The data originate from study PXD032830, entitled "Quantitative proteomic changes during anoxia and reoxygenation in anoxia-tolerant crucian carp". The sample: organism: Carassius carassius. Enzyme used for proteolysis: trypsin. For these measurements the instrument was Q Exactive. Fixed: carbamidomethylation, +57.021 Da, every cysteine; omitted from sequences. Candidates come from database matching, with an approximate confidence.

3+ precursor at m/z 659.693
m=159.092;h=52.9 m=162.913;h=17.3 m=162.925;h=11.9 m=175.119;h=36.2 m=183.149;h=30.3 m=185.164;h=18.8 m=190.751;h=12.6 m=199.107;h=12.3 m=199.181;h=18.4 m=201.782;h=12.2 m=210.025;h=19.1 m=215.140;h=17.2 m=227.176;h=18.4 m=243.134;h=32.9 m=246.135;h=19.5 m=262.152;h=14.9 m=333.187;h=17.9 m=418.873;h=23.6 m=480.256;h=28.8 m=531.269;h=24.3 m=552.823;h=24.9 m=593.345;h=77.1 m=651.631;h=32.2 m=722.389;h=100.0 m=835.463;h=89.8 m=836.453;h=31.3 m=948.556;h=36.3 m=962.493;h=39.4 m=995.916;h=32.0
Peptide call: AIKGAGTDESVLIELFASR (90%)
Formula: C87H145N23O29
Explained intensity: 54%
Backbone bonds with an ion: 8 of 18
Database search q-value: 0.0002
Residues whose order the peaks leave open: A1-V11
Ion assignments:
175.119: y_1
262.152: y_2
333.187: y_3
480.256: y_4
593.345: y_5
722.389: y_6
835.463: y_7
948.556: y_8
199.181: internal LI-CO
215.140: internal IE-CO
227.176: internal LI
243.134: internal IE